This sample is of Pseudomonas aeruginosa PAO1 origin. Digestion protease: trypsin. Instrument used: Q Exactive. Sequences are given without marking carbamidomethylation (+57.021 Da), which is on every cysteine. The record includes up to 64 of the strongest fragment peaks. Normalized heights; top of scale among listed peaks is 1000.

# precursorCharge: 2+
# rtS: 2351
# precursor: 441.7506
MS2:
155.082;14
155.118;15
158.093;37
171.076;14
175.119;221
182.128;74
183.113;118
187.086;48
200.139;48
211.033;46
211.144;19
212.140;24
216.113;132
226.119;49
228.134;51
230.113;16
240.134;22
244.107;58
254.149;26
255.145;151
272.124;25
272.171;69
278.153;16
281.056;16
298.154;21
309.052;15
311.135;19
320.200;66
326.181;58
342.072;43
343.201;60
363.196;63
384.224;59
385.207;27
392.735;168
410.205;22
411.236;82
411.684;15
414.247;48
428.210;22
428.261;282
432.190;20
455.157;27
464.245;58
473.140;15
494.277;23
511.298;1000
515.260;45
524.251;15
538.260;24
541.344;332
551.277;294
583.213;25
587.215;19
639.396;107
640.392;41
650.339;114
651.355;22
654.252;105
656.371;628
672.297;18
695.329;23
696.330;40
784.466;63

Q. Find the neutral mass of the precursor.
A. (m/z − 1.00728) × 2 = 881.487 Da.

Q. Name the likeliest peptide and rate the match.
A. GWKPAAPR
ID confidence: secure, 99%
Not ruled out: none

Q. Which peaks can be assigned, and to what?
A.
* 511.298 = y5
* 175.119 = y1
* 255.145 = y2-NH3
* 216.113 = a2
* 639.396 = y6
* 272.171 = y2
* 320.200 = y6++
* 326.181 = y3-NH3
* 244.107 = b2
* 414.247 = y4
* 158.093 = y1-NH3
* 494.277 = y5-NH3
* 240.134 = PAA internal
Likely interfering peptide: VKDLPGVR [z=2] - y4 428.261, y5 541.344, y6 656.371, y7 784.466